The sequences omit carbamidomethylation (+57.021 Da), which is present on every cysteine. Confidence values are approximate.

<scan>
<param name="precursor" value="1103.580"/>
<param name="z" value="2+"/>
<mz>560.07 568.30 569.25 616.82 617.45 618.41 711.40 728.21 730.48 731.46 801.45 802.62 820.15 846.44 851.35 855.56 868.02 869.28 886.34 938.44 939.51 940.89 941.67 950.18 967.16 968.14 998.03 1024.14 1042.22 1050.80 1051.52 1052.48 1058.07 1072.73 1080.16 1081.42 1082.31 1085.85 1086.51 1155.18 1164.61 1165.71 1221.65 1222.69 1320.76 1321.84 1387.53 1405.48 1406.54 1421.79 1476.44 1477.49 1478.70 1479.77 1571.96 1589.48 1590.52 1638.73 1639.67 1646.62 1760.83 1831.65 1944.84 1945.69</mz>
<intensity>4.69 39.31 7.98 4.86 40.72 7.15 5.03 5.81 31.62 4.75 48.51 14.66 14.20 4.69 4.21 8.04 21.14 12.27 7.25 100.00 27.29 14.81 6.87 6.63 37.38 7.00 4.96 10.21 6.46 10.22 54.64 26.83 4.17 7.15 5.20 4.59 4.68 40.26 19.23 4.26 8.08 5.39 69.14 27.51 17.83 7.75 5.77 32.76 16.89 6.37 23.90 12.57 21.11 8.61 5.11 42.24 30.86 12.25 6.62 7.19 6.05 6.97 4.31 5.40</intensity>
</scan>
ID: (pyro)-QTIGNACGTVGIIHAIGNALSR 99%
Elemental formula: C93H156N30O30S
Calculated monoisotopic mass: 2205.1324 Da
Matched intensity: 80%
Backbone bonds with an ion: 16 of 21
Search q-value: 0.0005
From protein: Ubiquitin carboxyl-terminal hydrolase (OsJ_15669, A0A8J8Y8W0)
Position in protein: 85-106
Taxon: Oryza sativa
Neutral mass: 2205.145 Da
Order taken from the database: Q1-I3, G4-N5, A19-L20, S21-R22
Peak labels: 560.07 [y5]; 568.30 [b6]; 569.25 [b6 13C]; 617.45 [y6]; 618.41 [y6 13C]; 728.21 [b7]; 730.48 [y7]; 731.46 [y7 13C]; 801.45 [y8]; 802.62 [y8 13C]; 820.15 [y16^2+]; 846.44 [y17-H2O^2+]; 855.56 [y17^2+]; 869.28 [b9-NH3]; 886.34 [b9]; 938.44 [y9]; 939.51 [y9 13C]; 940.89 [y19^2+]; 1042.22 [b11]; 1051.52 [y10]; 1052.48 [y10 13C]; 1164.61 [y11]; 1165.71 [y11 13C]; 1221.65 [y12]; 1222.69 [y12 13C]; 1320.76 [y13]; 1321.84 [y13 13C]; 1387.53 [b14-H2O]; 1405.48 [b14]; 1406.54 [b14 13C]; 1421.79 [y14]; 1476.44 [b15]; 1477.49 [b15 13C]; 1478.70 [y15]; 1479.77 [y15 13C]; 1589.48 [b16]; 1590.52 [b16 13C]; 1638.73 [y16]; 1639.67 [y16 13C]; 1646.62 [b17]; 1760.83 [b18]; 1944.84 [b20]; 1945.69 [b20 13C]

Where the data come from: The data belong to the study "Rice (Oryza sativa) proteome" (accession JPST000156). Sample from Oryza sativa. The sample: material: undifferentiated cultured cells; extract: tryptic digest; fraction: IEF fraction 5. The digesting enzyme was trypsin. Instrument used: LTQ Orbitrap. Fragment tolerance: 0.5 m/z.